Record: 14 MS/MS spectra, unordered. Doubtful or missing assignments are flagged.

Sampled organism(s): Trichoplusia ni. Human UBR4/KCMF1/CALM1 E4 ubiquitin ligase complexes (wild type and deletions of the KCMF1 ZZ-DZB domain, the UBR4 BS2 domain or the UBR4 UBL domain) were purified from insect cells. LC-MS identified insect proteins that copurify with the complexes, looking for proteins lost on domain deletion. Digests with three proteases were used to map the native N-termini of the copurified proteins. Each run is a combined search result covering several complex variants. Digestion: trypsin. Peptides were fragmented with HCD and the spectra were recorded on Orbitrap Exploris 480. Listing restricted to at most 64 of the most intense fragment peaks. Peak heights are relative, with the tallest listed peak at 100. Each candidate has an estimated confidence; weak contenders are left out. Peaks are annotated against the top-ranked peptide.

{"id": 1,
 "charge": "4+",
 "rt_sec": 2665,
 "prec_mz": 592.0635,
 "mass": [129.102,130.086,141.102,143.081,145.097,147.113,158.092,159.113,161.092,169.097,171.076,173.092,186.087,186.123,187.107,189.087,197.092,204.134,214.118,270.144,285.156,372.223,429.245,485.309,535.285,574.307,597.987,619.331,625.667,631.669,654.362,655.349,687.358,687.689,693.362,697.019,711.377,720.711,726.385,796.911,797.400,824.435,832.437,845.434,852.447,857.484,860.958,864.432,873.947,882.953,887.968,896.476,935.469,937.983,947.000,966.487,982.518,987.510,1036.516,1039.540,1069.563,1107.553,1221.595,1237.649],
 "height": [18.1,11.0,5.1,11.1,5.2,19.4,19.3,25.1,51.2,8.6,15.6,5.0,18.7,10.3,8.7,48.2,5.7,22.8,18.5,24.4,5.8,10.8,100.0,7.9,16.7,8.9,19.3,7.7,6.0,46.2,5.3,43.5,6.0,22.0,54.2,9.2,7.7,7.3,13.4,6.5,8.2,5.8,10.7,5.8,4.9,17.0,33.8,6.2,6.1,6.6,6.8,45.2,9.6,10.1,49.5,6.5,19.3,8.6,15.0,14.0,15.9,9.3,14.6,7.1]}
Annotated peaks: 147.113 [y1], 204.134 [y2], 372.223 [y4], 485.309 [y5], 857.484 [y8], 429.245 [y8^2], 1069.563 [y10], 535.285 [y10^2], 1237.649 [y12], 619.331 [y12^2], 860.958 [y18^2], 574.307 [y18^3], 896.476 [y19^2], 597.987 [y19^3], 947.000 [y20^2], 631.669 [y20^3], 982.518 [y21^2], 655.349 [y21^3], 1039.540 [y22^2], 693.362 [y22^3], 726.385 [y23^3], 189.087 [b2], 129.102 [y1-18], 130.086 [y1-17], 186.123 [y2-18], 187.107 [y2-17], 852.447 [y18-17^2], 887.968 [y19-17^2], 171.076 [b2-18], 270.144 [b3-18], 161.092 [a2], 141.102 [int. AP-28], 143.081 [int. AA], 145.097 [int. AT-28], 158.092 [int. NA-28], 169.097 [int. AP], 173.092 [int. AT], 186.087 [int. NA], 214.118 [int. VN], 285.156 [int. VNA]
Best match: TSVNATAGGARAAPAPDTRDLPAGK 0.99
Modifications: none
Theoretical neutral mass: 2364.2146 Da
Precursor mass error: +4.4 ppm
Residues whose order the peaks leave open: T1-S2, G8-A13, P14-A15, P16-D17, T18-D20, P22-A23

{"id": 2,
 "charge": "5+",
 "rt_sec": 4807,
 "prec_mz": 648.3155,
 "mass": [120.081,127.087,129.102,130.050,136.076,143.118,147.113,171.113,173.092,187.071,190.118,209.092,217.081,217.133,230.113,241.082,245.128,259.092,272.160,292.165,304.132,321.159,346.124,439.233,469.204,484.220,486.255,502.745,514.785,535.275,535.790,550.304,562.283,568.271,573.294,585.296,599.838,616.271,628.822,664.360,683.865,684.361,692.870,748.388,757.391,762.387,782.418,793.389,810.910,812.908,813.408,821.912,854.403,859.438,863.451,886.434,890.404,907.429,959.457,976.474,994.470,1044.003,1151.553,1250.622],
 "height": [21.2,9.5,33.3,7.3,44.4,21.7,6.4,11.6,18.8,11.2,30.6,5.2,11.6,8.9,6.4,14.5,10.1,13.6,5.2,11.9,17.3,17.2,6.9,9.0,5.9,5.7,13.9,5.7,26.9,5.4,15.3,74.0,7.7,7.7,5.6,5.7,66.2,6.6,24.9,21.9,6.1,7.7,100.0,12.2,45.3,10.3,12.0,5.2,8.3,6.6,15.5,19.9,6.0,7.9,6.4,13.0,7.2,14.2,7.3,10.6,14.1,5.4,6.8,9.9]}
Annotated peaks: 147.113 [y1], 514.785 [y8^2], 550.304 [y9^2], 599.838 [y10^2], 664.360 [y11^2], 692.870 [y12^2], 757.391 [y13^2], 821.912 [y14^2], 886.434 [y15^2], 994.470 [y17^2], 1044.003 [y18^2], 292.165 [b2], 439.233 [b3], 793.389 [b6], 907.429 [b7], 502.745 [b8^2], 1151.553 [b9], 1250.622 [b10], 129.102 [y1-18], 683.865 [y12-18^2], 684.361 [y12-17^2], 748.388 [y13-18^2], 812.908 [y14-18^2], 890.404 [b7-17], 143.118 [int. VA-28], 171.113 [int. VA], 187.071 [int. EG], 217.081 [int. SE], 217.133 [int. FP-28], 241.082 [int. EE-18], 245.128 [int. FP], 259.092 [int. EE], 346.124 [int. SEE], 469.204 [int. PEQN], 120.081 [imm F], 136.076 [imm Y]
Best match: YKFPEQNPFVSEEEEGEVASVGYRYRK 0.99
Modifications: none
Theoretical neutral mass: 3236.5415 Da
Precursor mass error: -0.1 ppm
Residues whose order the peaks leave open: Y1-K2, P4-Q6, S11-E12, S20-R26

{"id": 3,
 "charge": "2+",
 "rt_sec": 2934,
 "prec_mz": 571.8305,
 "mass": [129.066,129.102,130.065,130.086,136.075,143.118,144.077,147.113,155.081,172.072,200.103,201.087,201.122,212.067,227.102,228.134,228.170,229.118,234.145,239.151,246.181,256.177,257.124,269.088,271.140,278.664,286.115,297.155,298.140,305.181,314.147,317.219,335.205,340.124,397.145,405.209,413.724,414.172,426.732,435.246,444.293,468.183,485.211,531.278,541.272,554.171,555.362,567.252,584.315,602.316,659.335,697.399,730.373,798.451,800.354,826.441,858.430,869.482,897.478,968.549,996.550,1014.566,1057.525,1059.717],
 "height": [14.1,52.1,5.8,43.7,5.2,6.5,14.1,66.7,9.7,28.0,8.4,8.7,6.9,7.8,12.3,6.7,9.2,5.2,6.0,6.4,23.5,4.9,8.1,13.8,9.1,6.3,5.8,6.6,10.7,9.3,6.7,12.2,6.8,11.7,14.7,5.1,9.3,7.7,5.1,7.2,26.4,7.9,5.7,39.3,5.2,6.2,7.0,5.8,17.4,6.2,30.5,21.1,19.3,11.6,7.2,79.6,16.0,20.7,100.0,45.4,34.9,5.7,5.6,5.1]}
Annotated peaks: 147.113 [y1], 246.181 [y2], 317.219 [y3], 201.087 [b2], 584.315 [b5], 697.399 [b6], 826.441 [b7], 413.724 [b7^2], 897.478 [b8], 996.550 [b9], 129.102 [y1-18], 130.086 [y1-17], 228.170 [y2-18], 405.209 [b7-17^2], 798.451 [a7], 869.482 [a8], 968.549 [a9], 228.134 [int. NI]
Best match: AERNILEAVK 0.98
Modifications: none
Theoretical neutral mass: 1141.6455 Da
Precursor mass error: +0.8 ppm
Residues whose order the peaks leave open: A1-E2, R3-I5

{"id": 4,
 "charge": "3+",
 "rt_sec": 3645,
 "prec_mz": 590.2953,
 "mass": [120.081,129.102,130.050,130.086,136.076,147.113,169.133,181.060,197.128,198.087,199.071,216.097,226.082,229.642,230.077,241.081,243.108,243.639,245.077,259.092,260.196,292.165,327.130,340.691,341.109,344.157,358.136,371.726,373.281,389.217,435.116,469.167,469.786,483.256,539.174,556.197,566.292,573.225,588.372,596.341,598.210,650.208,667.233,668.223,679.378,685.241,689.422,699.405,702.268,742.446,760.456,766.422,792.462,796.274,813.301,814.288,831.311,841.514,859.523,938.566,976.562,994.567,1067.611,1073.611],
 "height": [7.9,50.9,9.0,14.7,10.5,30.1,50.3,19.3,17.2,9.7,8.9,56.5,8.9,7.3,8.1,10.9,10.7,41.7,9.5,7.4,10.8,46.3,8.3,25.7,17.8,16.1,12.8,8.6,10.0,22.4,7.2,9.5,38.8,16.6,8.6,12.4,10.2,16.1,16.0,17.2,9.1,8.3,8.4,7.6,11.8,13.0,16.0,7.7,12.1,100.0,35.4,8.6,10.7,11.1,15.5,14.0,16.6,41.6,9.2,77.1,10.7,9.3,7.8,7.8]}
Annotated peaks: none
Best match: unidentified

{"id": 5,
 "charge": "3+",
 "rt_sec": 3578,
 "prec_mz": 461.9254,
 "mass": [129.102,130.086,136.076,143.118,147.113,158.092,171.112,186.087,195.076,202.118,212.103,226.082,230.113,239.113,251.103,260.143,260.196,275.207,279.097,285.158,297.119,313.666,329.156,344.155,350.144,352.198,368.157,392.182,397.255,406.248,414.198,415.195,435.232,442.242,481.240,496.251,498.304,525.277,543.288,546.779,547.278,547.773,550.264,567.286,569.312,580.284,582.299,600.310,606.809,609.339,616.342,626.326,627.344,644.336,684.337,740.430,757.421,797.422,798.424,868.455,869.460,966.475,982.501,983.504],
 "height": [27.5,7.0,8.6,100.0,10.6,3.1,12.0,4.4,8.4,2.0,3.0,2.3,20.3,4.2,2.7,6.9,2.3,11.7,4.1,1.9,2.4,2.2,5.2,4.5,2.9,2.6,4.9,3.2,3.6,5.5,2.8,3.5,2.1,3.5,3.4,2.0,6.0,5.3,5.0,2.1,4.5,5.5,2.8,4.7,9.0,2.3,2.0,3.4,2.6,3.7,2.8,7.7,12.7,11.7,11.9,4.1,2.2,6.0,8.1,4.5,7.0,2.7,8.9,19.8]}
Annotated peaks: none
Best match: no confident match

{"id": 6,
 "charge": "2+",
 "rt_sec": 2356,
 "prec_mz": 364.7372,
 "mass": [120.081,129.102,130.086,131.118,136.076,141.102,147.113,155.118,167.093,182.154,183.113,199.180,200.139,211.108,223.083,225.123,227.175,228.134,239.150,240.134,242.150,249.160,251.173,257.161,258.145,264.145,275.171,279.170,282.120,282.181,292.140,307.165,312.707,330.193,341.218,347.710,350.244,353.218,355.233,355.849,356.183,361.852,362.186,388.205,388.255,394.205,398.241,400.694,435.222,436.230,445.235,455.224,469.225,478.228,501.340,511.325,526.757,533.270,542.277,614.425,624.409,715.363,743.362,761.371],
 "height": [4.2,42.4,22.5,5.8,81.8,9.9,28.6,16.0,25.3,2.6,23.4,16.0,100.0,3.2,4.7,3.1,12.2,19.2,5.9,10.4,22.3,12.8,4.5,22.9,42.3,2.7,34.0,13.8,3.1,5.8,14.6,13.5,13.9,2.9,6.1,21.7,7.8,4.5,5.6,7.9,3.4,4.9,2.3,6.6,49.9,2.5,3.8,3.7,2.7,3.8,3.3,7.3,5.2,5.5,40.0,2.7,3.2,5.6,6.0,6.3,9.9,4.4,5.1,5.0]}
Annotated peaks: none
Best match: none found

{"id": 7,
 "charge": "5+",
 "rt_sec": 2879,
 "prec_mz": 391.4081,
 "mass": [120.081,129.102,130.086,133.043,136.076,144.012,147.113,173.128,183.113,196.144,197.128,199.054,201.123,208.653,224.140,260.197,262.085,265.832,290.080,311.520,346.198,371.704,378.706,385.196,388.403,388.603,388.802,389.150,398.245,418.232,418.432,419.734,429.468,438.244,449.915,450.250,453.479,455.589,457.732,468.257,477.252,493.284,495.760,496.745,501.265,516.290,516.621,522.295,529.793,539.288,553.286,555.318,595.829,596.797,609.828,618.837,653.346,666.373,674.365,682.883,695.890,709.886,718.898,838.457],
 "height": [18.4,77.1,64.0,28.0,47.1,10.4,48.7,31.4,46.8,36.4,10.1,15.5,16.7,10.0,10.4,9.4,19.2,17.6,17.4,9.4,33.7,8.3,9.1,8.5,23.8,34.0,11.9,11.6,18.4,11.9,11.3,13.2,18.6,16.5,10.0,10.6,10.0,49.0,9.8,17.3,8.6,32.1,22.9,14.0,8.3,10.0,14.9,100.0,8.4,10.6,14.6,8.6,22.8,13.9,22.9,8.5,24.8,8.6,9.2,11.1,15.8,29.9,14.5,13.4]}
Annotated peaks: 147.113 [y1], 260.197 [y2], 398.245 [y6^2], 265.832 [y6^3], 311.520 [y7^3], 682.883 [y10^2], 455.589 [y10^3], 493.284 [y11^3], 522.295 [y12^3], 555.318 [y13^3], 290.080 [b2], 389.150 [b3], 129.102 [y1-18], 130.086 [y1-17], 674.365 [y10-17^2], 133.043 [a1], 262.085 [a2], 120.081 [imm F]
Best match: C(+57.02)EVSLFREHHREILK 0.90
Modifications: carbamidomethylation on C1
Theoretical neutral mass: 1952.0050 Da
Precursor mass error: -0.5 ppm
Residues whose order the peaks leave open: C1-E2, F6-E8, H10-I13

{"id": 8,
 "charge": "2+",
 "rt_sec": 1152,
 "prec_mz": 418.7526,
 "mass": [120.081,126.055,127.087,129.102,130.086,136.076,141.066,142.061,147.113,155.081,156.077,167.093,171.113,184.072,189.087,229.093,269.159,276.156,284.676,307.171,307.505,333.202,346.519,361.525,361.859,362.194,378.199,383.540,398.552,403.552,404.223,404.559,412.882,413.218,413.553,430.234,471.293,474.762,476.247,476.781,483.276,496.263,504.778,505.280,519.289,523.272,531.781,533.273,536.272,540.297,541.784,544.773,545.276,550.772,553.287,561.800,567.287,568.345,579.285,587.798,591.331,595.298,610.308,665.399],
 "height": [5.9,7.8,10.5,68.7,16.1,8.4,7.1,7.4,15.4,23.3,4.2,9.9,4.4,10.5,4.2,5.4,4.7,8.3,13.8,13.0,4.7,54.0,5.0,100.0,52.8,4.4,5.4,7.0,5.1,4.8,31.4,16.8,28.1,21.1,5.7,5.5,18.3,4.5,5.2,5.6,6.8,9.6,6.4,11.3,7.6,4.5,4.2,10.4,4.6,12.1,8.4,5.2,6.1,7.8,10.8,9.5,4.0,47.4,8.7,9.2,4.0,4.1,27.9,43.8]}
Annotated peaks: none
Best match: not identified

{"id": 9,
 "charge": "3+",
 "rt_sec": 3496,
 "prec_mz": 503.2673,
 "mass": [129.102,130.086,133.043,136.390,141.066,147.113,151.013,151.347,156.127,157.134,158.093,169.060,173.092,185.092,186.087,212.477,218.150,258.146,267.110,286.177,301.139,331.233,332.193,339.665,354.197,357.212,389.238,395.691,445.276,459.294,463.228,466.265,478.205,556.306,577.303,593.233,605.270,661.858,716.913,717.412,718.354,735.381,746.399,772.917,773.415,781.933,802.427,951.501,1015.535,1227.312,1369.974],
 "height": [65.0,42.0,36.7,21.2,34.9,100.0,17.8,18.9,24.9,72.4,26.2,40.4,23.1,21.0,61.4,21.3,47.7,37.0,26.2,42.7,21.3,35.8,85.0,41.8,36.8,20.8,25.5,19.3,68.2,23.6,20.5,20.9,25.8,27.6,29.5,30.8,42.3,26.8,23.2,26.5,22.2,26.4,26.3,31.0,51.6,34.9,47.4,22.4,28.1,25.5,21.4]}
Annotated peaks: 147.113 [y1], 332.193 [y3], 445.276 [y4], 773.415 [y7], 1015.535 [y9], 661.858 [y12^2], 186.087 [b2], 735.381 [b7], 129.102 [y1-18], 130.086 [y1-17], 258.146 [y2-17], 556.306 [y5-17], 169.060 [b2-17], 605.270 [b6-17], 718.354 [b7-17], 158.093 [a2]
Best match: ANAVHELAEQIGQK 0.90
Modifications: none
Theoretical neutral mass: 1506.7791 Da
Precursor mass error: +0.7 ppm
Residues whose order the peaks leave open: A1-N2, A3-H5, E6-L7, A8-Q10, G12-Q13

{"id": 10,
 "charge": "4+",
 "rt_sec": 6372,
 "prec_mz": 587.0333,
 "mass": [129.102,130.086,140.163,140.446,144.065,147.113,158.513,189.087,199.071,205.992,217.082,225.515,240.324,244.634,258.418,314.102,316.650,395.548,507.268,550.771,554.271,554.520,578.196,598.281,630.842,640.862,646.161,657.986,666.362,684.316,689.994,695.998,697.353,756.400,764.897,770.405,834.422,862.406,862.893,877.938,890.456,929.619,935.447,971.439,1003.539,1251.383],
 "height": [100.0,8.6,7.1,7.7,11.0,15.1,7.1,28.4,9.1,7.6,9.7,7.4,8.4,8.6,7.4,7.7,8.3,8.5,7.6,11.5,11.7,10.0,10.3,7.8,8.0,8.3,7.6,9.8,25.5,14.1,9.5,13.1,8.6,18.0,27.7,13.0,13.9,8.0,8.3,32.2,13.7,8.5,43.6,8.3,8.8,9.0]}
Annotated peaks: none
Best match: no confident match

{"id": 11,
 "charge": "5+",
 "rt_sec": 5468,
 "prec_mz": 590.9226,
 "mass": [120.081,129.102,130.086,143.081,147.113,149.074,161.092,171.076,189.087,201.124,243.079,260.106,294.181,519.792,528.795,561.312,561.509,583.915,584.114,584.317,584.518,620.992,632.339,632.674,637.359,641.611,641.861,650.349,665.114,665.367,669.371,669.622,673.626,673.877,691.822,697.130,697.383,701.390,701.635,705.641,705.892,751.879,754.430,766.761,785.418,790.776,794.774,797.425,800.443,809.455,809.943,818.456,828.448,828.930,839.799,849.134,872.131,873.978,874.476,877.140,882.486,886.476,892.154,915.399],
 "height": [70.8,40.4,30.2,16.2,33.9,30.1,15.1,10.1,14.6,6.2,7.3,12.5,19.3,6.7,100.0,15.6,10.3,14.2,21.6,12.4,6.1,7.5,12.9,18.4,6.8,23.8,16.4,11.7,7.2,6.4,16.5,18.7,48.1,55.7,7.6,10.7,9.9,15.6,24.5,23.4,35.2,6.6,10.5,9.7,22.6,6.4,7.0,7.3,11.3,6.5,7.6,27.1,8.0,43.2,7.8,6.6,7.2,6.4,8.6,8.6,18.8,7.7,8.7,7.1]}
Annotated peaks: 147.113 [y1], 294.181 [y2], 528.795 [y9^2], 809.455 [y20^3], 260.106 [b2], 632.339 [b15^3], 886.476 [b22^3], 129.102 [y1-18], 130.086 [y1-17], 519.792 [y9-18^2], 882.486 [y15-17^2], 243.079 [b2-17], 120.081 [imm F], 632.674 [b15^3+i]
Best match: MQQHINYRVRVILQDSRTFIGTFK 0.90
Modifications: none
Theoretical neutral mass: 2949.5759 Da
Precursor mass error: +0.2 ppm
Residues whose order the peaks leave open: M1-Q2, Q3-H4, I5-D15, S16-T22

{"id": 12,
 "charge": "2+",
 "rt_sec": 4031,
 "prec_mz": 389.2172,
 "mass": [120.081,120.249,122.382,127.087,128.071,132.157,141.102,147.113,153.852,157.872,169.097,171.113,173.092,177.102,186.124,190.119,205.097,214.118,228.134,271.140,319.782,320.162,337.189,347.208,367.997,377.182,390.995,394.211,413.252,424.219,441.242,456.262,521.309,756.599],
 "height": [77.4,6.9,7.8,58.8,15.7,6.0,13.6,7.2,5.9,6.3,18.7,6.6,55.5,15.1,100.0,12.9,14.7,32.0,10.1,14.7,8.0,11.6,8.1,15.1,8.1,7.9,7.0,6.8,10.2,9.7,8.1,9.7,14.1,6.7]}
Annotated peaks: none
Best match: no reliable match

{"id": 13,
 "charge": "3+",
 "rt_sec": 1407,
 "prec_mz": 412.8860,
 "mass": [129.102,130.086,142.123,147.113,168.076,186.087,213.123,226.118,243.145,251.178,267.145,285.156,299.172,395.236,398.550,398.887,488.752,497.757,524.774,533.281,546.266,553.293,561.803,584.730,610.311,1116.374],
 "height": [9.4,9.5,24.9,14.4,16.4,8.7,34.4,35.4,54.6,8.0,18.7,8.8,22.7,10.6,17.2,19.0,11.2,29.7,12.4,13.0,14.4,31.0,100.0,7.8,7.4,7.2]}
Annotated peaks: none
Best match: unidentified

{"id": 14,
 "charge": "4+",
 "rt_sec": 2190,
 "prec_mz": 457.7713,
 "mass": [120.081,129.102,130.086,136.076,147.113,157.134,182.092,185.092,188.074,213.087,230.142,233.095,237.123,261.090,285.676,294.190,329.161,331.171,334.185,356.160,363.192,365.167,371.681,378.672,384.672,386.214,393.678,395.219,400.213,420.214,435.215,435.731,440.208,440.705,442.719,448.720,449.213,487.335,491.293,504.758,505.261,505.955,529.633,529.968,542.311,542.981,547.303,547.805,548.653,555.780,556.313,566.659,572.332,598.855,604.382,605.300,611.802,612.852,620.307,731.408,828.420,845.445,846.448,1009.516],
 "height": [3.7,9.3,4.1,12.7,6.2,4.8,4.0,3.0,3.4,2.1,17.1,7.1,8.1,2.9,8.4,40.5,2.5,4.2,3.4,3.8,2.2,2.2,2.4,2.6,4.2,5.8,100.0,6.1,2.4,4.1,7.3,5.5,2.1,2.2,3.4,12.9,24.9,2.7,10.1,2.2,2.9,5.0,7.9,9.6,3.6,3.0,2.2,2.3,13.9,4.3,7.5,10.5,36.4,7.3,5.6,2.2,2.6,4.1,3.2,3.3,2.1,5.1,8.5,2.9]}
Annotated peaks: 147.113 [y1], 491.293 [y4], 604.382 [y5], 548.653 [y14^3], 572.332 [y15^3], 556.313 [b10^2], 612.852 [b11^2], 129.102 [y1-18], 130.086 [y1-17], 547.303 [b10-18^2], 157.134 [a2], 120.081 [imm F], 547.805 [b10-18^2+i]
Best match: LAFAHRRSATILSRTK 0.85
Modifications: none
Theoretical neutral mass: 1827.0591 Da
Precursor mass error: -1.7 ppm
Residues whose order the peaks leave open: F3-T10, S13-T15